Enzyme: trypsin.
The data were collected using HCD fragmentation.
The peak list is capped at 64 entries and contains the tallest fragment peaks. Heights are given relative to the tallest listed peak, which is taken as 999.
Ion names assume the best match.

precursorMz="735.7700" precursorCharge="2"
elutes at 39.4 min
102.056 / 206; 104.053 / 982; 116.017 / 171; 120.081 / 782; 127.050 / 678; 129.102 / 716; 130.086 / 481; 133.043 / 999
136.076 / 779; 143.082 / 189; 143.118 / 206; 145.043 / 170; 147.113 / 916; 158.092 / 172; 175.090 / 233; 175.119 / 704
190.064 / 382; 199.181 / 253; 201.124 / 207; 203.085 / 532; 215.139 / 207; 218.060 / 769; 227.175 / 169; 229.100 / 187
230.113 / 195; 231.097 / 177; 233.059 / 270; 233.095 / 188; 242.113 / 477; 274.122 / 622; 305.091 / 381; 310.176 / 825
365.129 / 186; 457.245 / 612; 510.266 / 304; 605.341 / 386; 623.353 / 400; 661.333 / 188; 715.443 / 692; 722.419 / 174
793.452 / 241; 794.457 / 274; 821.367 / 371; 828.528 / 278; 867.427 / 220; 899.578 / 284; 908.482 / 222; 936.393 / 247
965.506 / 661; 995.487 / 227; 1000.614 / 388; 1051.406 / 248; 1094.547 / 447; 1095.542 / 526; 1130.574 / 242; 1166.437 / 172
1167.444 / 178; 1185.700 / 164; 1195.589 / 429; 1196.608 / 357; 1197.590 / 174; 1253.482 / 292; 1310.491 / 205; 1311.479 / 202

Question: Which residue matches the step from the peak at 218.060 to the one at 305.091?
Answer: The match is serine (S): gap 87.031, residue mass 87.032.

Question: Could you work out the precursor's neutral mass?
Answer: Subtract 1.00728 from the m/z and multiply the result by 2: 1469.525 Da.

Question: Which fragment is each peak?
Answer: y1 (147.113), y2 (310.176), y3 (457.245), y5 (661.333), y6 (821.367), y7 (936.393), y8 (1051.406), y9 (1166.437), y10 (1253.482), y11 (1310.491), b2 (218.060), b3 (305.091), y1-H2O (129.102), y1-NH3 (130.086), a1 (133.043), a2 (190.064), int(C[+57.0215]GF) (365.129), immonium F (120.081), immonium Y (136.076), y9+i (1167.444)

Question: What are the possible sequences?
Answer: {"C[+57.0215]GSDDDC[+57.0215]GFFYK": 0.99}
Likely interfering peptide: AAMTEGDAVITAYR (2+), giving b2 (143.082), y1 (175.119), b3 (274.122), y4 (510.266), y5 (623.353), y6 (722.419), y7 (793.452), y8 (908.482), y9 (965.506), y10 (1094.547), y11 (1195.589)